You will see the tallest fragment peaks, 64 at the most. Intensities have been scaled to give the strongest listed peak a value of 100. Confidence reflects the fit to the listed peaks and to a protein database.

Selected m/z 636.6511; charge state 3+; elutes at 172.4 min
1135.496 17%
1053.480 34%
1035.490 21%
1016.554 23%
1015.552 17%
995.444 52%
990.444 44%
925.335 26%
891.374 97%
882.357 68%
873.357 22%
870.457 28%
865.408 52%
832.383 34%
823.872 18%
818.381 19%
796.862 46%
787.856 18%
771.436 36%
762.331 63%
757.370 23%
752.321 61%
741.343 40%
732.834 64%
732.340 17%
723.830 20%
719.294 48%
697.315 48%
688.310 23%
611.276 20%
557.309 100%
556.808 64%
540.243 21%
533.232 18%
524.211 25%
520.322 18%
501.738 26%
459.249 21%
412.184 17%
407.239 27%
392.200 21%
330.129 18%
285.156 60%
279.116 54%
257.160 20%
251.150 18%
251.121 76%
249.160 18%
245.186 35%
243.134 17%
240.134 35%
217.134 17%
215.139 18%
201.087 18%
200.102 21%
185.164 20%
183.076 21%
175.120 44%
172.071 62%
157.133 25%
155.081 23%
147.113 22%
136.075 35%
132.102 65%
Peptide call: EAEKLESEHPDQAQAIL (confidence 99%)
Mods: none; Theoretical neutral mass: 1906.9272 Da; Mass error: +2.2 ppm; Share of listed intensity explained: 24%; Backbone bonds with an ion: 8 of 16; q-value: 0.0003; Neutral mass: 1906.931 Da; Termini: one end was not made by the enzyme
Peak assignments:
| m/z | ion |
|---|---|
| 132.102 | y1 |
| 245.186 | y2 |
| 201.087 | b2 |
| 330.129 | b3 |
| 1053.480 | b9 |
| 697.315 | b12^2 |
| 732.834 | b13^2 |
| 796.862 | b14^2 |
| 832.383 | b15^2 |
| 183.076 | b2-18 |
| 688.310 | b12-18^2 |
| 723.830 | b13-18^2 |
| 787.856 | b14-18^2 |
| 823.872 | b15-17^2 |
| 412.184 | int. PDQA |
| 540.243 | int. PDQAQ |
| 611.276 | int. PDQAQA |

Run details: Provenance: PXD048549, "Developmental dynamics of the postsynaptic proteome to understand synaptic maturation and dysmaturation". Species in the dataset: Callithrix jacchus and Mus musculus. Recorded for this sample: health: normal; time: adult; extract: postsynaptic density fraction. Digestion of the proteins employed trypsin. Acquired on Q Exactive HF-X with HCD.